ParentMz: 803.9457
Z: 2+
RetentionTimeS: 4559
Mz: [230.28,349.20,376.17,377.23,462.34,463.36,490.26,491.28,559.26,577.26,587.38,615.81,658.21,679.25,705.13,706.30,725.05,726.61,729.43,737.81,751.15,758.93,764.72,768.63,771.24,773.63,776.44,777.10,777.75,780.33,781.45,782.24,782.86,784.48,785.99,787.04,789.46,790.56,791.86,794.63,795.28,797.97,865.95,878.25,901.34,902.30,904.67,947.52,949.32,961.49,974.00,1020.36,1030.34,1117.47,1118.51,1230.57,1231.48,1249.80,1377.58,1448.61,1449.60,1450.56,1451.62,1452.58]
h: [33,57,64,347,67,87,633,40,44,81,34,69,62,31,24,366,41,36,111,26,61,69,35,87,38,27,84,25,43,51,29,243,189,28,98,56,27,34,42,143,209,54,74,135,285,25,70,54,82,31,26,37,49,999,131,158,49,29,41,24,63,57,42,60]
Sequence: [TMT6plex]-FLPAAGDENSK[TMT6plex], confident, 99%
Formula: C66[13C]8H117N15[15N]2O22; Calculated mass: 1605.8768 Da; Mass error: +0.0 ppm; Intensity explained: 63%; Bonds covered: 9 of 10; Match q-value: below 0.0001; Neutral mass: 1605.877 Da
Matched peaks:
- 1117.47: y9+
- 490.26: b2+
- 706.30: y4+
- 377.23: b1+
- 901.34: b7+
- 1230.57: y10+
- 794.63: prec-H2O++
- 878.25: y6+
- 1118.51: y9+ 13C
- 729.43: b5+
- 463.36: y2+
- 949.32: y7+
- 577.26: y3+
- 615.81: y10++
- 462.34: a2+
- 376.17: y1+
- 658.21: b4+
- 349.20: a1+
- 1030.34: b8+
- 491.28: b2+ 13C
- 1020.36: y8+
- 587.38: b3+
- 902.30: b7+ 13C

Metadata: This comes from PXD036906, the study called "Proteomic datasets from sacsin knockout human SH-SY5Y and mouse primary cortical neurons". The sample originates from Mus musculus. The digesting enzyme was trypsin. The technique used to fragment the peptides was CID. Fragment m/z values are accurate only to about 0.5.